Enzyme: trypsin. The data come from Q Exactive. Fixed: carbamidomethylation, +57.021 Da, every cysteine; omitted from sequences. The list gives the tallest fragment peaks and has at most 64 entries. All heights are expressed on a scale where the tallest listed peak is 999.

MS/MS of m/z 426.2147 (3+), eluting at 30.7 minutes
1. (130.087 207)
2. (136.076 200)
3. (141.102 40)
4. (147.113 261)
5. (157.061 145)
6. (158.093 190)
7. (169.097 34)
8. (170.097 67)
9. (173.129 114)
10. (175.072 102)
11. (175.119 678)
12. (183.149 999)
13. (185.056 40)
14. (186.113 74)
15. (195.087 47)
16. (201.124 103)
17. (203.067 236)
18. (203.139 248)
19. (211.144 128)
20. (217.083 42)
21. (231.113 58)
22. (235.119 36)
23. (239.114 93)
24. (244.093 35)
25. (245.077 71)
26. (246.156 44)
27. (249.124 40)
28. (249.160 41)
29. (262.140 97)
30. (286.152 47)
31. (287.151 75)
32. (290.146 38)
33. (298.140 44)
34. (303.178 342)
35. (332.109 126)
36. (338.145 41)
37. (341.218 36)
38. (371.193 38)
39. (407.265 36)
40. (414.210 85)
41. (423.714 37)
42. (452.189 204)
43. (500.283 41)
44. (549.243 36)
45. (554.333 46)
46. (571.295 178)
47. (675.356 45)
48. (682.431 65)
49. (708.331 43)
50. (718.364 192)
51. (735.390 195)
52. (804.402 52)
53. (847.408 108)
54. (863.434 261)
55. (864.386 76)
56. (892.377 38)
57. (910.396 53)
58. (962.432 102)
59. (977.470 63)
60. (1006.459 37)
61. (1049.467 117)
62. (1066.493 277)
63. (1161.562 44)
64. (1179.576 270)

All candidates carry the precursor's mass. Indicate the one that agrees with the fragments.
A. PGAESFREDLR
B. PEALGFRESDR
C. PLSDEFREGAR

It's C: PLSDEFREGAR.

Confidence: 0.99
Fragment assignments:
158.093 → y1-NH3
173.129 → internal-LS-CO
175.072 → internal-SD-CO
175.119 → y1
183.149 → a2
185.056 → internal-SD-H2O
201.124 → internal-LS
203.067 → internal-SD
211.144 → b2
217.083 → internal-DE-CO
245.077 → internal-DE
246.156 → y2
286.152 → y3-NH3
303.178 → y3
332.109 → internal-SDE
414.210 → y4-H2O
423.714 → y7-H2O²⁺
571.295 → y5-NH3
718.364 → y6-NH3
735.390 → y6
847.408 → y7-NH3
962.432 → y8-NH3
1049.467 → y9-NH3
1066.493 → y9
1161.562 → y10-H2O
1179.576 → y10